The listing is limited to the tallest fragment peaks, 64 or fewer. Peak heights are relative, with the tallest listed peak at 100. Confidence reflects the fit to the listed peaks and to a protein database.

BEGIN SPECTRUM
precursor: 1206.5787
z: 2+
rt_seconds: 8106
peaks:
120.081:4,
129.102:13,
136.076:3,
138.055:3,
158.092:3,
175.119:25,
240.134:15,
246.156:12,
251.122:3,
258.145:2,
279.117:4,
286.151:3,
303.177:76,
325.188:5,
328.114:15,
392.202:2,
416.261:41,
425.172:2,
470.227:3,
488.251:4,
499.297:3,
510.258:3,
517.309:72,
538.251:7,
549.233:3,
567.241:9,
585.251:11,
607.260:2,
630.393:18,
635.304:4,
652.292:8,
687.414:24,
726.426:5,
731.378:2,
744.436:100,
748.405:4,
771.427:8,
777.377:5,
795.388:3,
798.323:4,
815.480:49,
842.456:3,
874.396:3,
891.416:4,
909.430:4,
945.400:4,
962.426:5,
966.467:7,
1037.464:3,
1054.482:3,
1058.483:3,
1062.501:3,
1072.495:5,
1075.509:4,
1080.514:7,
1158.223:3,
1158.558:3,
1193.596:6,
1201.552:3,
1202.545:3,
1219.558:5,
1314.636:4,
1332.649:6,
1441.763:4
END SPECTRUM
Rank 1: EKPDDPLNYFIGGC[+47.9847]AGGLTLGAR
Estimated confidence: highly likely
Other candidates: none
Formula: C104H162N28O36S
Monoisotopic mass: 2411.1427 Da
Precursor mass error: +0.1 ppm
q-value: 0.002
From protein: NADH dehydrogenase [ubiquinone] 1 alpha subcomplex subunit 11 (Ndufa11, Q9D8B4)
Residues whose order the peaks leave open: E1-K2, P3-D4, P6-L7
Explained peaks:
744.436 y8
303.177 y3
517.309 y5
815.480 y9
416.261 y4
175.119 y1
687.414 y7
630.393 y6
328.114 int PDD
240.134 b2-H2O
246.156 y2
585.251 b5
567.241 b5-H2O
652.292 int PDDPLN
538.251 int PDDPL
1080.514 y12
966.467 y10
1193.596 y13
1332.649 b11
777.377 b7-H2O
726.426 y8-H2O
325.188 int PLN
1219.558 b10
1072.495 b9
748.405 int PLNYFI
1314.636 b11-H2O
909.430 b8
488.251 int PLNY
891.416 b8-H2O
120.081 imm(F)
158.092 y1-NH3
1054.482 b9-H2O
795.388 b7
1202.545 b10-NH3
470.227 b4
286.151 y3-NH3
499.297 y5-H2O
1062.501 y12-H2O
1201.552 b10-H2O
136.076 imm(Y)
258.145 b2

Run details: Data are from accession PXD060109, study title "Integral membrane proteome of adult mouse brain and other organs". Taxonomy: Mus musculus. The sample: genotype: wild type; material: skeletal muscle; extract: integral membrane fraction (carbonate-extracted); time: adult. Protease: trypsin.